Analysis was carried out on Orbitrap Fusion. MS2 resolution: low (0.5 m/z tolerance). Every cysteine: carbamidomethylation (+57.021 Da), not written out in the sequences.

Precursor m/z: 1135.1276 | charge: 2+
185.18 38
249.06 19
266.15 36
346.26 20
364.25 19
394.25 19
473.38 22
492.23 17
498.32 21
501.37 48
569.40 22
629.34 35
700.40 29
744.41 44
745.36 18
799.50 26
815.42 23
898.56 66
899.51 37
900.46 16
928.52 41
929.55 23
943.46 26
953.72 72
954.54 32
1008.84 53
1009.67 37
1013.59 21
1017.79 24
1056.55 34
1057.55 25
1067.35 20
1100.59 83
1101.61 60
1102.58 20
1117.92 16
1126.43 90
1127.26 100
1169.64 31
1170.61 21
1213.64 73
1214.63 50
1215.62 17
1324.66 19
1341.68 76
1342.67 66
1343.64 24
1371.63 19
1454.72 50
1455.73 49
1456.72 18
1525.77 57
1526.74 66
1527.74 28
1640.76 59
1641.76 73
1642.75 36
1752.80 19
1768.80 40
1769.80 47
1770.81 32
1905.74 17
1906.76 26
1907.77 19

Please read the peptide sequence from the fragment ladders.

The precursor is at m/z 1135.1276, its charge is 2+, and its neutral mass is 2268.241 Da.

From the C-terminus, the y series, with water plus one proton (19.018) as its origin:
y(n) 185.18: +166.16 = an unresolved gap
y(n) 498.32: +313.14 = an unresolved gap
y(n) 569.40: +71.08 = A
y(n) 700.40: +131.00 = M
y(n) 799.50: +99.10 = V
y(n) 898.56: +99.06 = V
y(n) 1013.59: +115.03 = D
y(n) 1100.59: +87.00 = S
y(n) 1213.64: +113.05 = L/I
y(n) 1341.68: +128.04 = K/Q
y(n) 1454.72: +113.04 = L/I
y(n) 1525.77: +71.05 = A
y(n) 1640.76: +114.99 = D
y(n) 1768.80: +128.04 = K/Q
y(n) 1905.74: +136.94 = H
From the final y ion to the whole peptide (MH+): 363.51 = an unresolved gap

b series, read from the N-terminus, starting from a proton (1.007):
b(n) 364.25: +363.24 = an unresolved gap
b(n) 501.37: +137.12 = H
b(n) 629.34: +127.97 = K/Q
b(n) 744.41: +115.07 = D
b(n) 815.42: +71.01 = A
b(n) 928.52: +113.10 = L/I
b(n) 1056.55: +128.03 = K/Q
b(n) 1169.64: +113.09 = L/I
b(n) 1371.63: +201.99 = a gap, perhaps A + M, or D + S, or T + T

What the steps support is <363.24>H(K/Q)DAL(K/Q)LSDVVMA<313.14><166.16>; they leave the rest open. Each L may be isoleucine.

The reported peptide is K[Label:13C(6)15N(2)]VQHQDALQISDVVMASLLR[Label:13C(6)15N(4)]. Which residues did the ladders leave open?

363.24: K[Label:13C(6)15N(2)]VQ, 363.236 by calculation
313.14: SLL, 313.200 by calculation
166.16: R[Label:13C(6)15N(4)], 166.109 by calculation
Whole peptide: calculated 2268.238 Da, measured 2268.241.

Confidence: 0.99
Assignments: y1 +R[Label:13C(6)15N(4)] at 185.18, y4 +SLL at 498.32, y5 +A at 569.40, y6 +M at 700.40, y7 +V at 799.50, y8 +V at 898.56, y9 +D at 1013.59, y10 +S at 1100.59, y11 +I at 1213.64, y12 +Q at 1341.68, y13 +L at 1454.72, y14 +A at 1525.77, y15 +D at 1640.76, y16 +Q at 1768.80, y17 +H at 1905.74, y17(2+) at 953.72, y18(2+) +Q at 1017.79, y19(2+) +V at 1067.35, b3 +K[Label:13C(6)15N(2)]VQ at 364.25, b4 +H at 501.37, b5 +Q at 629.34, b6 +D at 744.41, b7 +A at 815.42, b8 +L at 928.52, b9 +Q at 1056.55, b10 +I at 1169.64, b12 +SD at 1371.63, y3-NH3 at 394.25, y12-NH3 at 1324.66, b3-H2O at 346.26, a4 at 473.38, parent-H2O(2+) at 1126.43, b6 isotope at 745.36, y8 isotope at 899.51, b8 isotope at 929.55, b9 isotope at 1057.55, y10 isotope at 1101.61, b10 isotope at 1170.61, y11 isotope at 1214.63, y12 isotope at 1342.67, y13 isotope at 1455.73, y14 isotope at 1526.74, y15 isotope at 1641.76, y16 isotope at 1769.80